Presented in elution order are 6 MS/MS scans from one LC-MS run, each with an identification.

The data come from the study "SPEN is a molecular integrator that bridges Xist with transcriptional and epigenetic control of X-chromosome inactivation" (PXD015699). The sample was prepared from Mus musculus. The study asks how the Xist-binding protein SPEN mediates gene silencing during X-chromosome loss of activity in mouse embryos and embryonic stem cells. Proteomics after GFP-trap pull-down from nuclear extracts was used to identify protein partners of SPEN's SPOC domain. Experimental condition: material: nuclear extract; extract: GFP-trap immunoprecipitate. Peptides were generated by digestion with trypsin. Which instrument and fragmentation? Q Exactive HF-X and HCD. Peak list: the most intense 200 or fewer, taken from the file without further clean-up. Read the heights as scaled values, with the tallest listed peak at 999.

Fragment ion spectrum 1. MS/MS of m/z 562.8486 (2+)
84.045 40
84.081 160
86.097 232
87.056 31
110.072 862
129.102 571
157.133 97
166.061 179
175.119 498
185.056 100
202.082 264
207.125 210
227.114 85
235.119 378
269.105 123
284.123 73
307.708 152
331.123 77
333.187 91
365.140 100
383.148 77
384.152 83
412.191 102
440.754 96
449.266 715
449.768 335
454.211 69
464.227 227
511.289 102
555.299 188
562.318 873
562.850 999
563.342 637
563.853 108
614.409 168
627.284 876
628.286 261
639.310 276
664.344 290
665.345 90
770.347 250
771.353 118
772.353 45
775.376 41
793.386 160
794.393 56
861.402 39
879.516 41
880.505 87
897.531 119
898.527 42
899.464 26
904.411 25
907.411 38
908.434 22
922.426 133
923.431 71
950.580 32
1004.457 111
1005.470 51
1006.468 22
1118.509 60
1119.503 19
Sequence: KVPADGILRR, 90%
Modified residues: none
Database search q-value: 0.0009
Peaks accounted for:
y1	175.119
y5	614.409
y5^2	307.708
y8	897.531
y8^2	449.266
b5	511.289
b9	950.580
y8-18	879.516
y8-17	880.505
y8-17^2	440.754
precursor^2	562.850
int. PAD	284.123
K-17 immonium	84.081
L/I immonium	86.097
y8^2 M+1	449.768
y8 M+1	898.527
Probable co-eluting peptide: SNEETVMSAR, 2+, precursor 562.26. Ions: b2 202.082, b3 331.123, y3 333.187, y4 464.227, y6 664.344, y7 793.386, y8 922.426

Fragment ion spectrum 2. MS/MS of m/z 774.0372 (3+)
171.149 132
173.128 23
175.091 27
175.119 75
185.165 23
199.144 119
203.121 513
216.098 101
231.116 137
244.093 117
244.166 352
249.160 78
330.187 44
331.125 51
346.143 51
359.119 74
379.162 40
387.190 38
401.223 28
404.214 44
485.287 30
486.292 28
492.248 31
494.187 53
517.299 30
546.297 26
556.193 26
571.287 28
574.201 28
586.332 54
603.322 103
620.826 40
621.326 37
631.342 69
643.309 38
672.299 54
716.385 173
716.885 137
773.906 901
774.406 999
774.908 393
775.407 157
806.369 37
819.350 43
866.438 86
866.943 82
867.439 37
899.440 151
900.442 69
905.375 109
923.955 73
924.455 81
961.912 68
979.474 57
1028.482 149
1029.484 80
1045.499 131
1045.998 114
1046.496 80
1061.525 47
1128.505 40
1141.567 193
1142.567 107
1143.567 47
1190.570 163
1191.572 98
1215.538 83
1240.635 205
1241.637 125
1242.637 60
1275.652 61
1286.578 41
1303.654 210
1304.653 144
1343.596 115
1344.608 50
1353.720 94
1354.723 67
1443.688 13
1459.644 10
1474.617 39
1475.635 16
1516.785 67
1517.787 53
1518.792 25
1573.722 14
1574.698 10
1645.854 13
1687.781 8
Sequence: VMDQDSQYIVLEHMNIQEK, 99%
Modified residues: none
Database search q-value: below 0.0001
Peaks accounted for:
y3	404.214
y4	517.299
y5	631.342
y7	899.440
y8	1028.482
y9	1141.567
y9^2	571.287
y10	1240.635
y10^2	620.826
y11	1353.720
y12	1516.785
y14^2	866.438
y15^2	923.955
y17^2	1045.499
b2	231.116
b3	346.143
y3-17	387.190
y16-17^2	979.474
a2	203.121
int. SQ	216.098
int. DQ	244.093
int. QDS	331.125
int. DQD	359.119
int. SQY	379.162
int. SQYI	492.248
int. DSQY	494.187
y10^2 M+1	621.326
y14^2 M+1	866.943
y14^2 M+2	867.439
y7 M+1	900.442
y15^2 M+1	924.455
y8 M+1	1029.484
y17^2 M+1	1045.998
y17^2 M+2	1046.496
y9 M+1	1142.567
y9 M+2	1143.567
y10 M+1	1241.637
y10 M+2	1242.637
y11 M+1	1354.723
y12 M+1	1517.787
y12 M+2	1518.792

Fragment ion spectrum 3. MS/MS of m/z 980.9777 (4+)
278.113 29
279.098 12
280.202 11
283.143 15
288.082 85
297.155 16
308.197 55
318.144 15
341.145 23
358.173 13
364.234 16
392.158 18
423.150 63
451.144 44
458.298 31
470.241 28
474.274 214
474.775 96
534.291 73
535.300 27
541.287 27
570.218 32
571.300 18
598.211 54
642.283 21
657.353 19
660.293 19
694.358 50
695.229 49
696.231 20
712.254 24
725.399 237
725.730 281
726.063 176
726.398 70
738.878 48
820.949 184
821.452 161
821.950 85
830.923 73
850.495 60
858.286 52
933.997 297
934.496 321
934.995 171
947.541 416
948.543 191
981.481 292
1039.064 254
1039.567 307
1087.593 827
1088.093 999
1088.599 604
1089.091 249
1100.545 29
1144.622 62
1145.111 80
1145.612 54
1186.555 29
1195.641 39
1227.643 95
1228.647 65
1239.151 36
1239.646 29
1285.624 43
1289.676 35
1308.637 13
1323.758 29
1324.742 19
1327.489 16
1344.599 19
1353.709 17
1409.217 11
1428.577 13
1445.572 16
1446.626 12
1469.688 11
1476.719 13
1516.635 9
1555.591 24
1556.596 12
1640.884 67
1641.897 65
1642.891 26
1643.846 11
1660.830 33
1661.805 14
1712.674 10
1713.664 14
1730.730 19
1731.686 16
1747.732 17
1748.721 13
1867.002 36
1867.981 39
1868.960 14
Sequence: GDDYFNYNVQQTSTNPPLPEPGYFTKPPLVAHASR, 90%
Modified residues: none
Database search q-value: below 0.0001
Peaks accounted for:
y4	470.241
y5	541.287
y8	850.495
y9	947.541
y9^2	474.274
y12	1323.758
y15	1640.884
y15^2	820.949
y17	1867.002
y17^2	933.997
y19^2	1039.064
y20^2	1087.593
y20^3	725.399
y21^2	1144.622
b3	288.082
b4	451.144
b5	598.211
b6	712.254
b12	1445.572
b15	1747.732
b6-17	695.229
b7-17	858.286
b12-17	1428.577
a4	423.150
a5	570.218
int. NY	278.113
int. DY	279.098
int. PPL	308.197
int. PGY	318.144
int. QQT	358.173
int. NYN	392.158
int. PPLPE	534.291
int. PGYFTK	694.358
y9^2 M+1	474.775
b6-17 M+1	696.231
y20^3 M+1	725.730
y20^3 M+2	726.063
y20^3 M+3	726.398
y15^2 M+1	821.452
y15^2 M+2	821.950
y17^2 M+1	934.496
y17^2 M+2	934.995
y9 M+1	948.543
y19^2 M+1	1039.567
y20^2 M+1	1088.093
y20^2 M+2	1088.599
y15 M+1	1641.897
y15 M+2	1642.891
b15 M+1	1748.721

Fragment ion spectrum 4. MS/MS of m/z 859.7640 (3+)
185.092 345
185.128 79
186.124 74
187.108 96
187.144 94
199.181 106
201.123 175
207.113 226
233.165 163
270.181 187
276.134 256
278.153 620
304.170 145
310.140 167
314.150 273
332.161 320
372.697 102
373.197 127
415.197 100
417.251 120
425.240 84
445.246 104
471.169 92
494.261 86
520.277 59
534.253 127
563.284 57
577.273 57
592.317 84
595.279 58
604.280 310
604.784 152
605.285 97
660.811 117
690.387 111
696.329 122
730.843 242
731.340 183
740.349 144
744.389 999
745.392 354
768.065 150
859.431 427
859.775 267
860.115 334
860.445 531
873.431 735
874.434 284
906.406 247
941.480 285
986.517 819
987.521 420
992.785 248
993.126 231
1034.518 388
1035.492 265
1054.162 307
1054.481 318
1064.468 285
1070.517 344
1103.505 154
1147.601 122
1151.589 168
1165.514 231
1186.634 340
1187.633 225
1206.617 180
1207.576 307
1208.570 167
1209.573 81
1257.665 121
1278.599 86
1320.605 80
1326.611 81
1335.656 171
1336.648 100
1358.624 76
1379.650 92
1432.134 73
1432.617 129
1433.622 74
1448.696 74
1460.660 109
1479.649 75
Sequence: MPAKPEDEPPDLASLIEPITEER, 90%
Modified residues: none
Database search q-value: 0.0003
Peaks accounted for:
y4	534.253
y6	744.389
y6^2	372.697
y7	873.431
y8	986.517
y10	1186.634
y11	1257.665
b12	1320.605
b12^2	660.811
b13^2	696.329
y3-18	415.197
b14-18	1460.660
b14-18^2	730.843
int. PPD	310.140
int. PEDE	471.169
int. PPDLA	494.261
b14-18^2 M+1	731.340
y6 M+1	745.392
y7 M+1	874.434
y8 M+1	987.521
y10 M+1	1187.633

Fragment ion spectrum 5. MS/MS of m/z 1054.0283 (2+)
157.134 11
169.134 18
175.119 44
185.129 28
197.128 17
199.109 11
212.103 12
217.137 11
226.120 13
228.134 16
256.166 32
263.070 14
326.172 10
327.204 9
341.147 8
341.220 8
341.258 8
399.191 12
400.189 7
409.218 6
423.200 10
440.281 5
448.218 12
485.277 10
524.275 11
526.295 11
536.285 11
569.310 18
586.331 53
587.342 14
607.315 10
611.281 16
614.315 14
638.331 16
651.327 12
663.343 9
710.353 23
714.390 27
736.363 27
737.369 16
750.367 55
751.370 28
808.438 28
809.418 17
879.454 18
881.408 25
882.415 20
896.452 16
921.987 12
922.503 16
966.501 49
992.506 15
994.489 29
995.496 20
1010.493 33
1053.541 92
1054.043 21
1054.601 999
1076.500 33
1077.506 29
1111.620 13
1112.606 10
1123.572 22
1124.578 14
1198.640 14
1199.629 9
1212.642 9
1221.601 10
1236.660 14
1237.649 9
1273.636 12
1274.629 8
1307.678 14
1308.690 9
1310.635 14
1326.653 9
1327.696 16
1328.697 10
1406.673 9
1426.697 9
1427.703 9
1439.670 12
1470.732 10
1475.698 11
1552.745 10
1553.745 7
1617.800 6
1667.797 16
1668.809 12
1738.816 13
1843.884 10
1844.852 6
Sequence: LAALADLEDWEELEKFSK, 90%
Modified residues: none
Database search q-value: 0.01
Peaks accounted for:
y10	1310.635
y11	1439.670
y12	1552.745
y13	1667.797
y14	1738.816
b2	185.129
b3	256.166
b5	440.281
y8-17	992.506
a2	157.134
y12 M+1	1553.745
y13 M+1	1668.809

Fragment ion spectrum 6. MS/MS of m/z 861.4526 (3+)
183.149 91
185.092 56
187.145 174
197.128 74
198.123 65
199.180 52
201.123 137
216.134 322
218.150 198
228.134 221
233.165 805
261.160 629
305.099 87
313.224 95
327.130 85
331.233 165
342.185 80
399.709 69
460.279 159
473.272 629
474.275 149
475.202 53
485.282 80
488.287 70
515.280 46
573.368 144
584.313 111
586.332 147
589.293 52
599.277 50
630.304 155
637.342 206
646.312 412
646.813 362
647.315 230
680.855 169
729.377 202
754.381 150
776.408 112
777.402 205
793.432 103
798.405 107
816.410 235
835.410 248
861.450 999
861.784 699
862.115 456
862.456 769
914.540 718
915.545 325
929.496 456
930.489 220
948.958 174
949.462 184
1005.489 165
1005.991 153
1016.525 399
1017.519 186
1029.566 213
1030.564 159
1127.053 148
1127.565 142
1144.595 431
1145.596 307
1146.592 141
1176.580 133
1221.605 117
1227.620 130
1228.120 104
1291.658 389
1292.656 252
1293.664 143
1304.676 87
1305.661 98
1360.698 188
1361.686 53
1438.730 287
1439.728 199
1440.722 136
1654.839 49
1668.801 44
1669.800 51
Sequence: KGLSEDVSISKFFDDPMLLELAK, 99%
Modified residues: none
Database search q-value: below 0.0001
Peaks accounted for:
y2	218.150
y3	331.233
y4	460.279
y5	573.368
y8	914.540
y9	1029.566
y10	1144.595
y11	1291.658
y22^2	1227.620
b5	515.280
b6	630.304
b7	729.377
b8	816.410
b9	929.496
b10	1016.525
b13	1438.730
b14^2	777.402
b15	1668.801
b17^2	948.958
b18^2	1005.489
y2-17	201.123
y3-18	313.224
b8-18	798.405
b8-18^2	399.709
b12-18^2	637.342
precursor^3	861.450
int. SK-18	198.123
int. SK	216.134
int. PML	342.185
int. PMLLE	584.313
precursor^3 M+1	861.784
precursor^3 M+2	862.115
precursor^3 M+3	862.456
y8 M+1	915.545
b17^2 M+1	949.462
b18^2 M+1	1005.991
y9 M+1	1030.564
y10 M+1	1145.596
y10 M+2	1146.592
y22^2 M+1	1228.120
y11 M+1	1292.656
y11 M+2	1293.664
b13 M+1	1439.728
b13 M+2	1440.722
b15 M+1	1669.800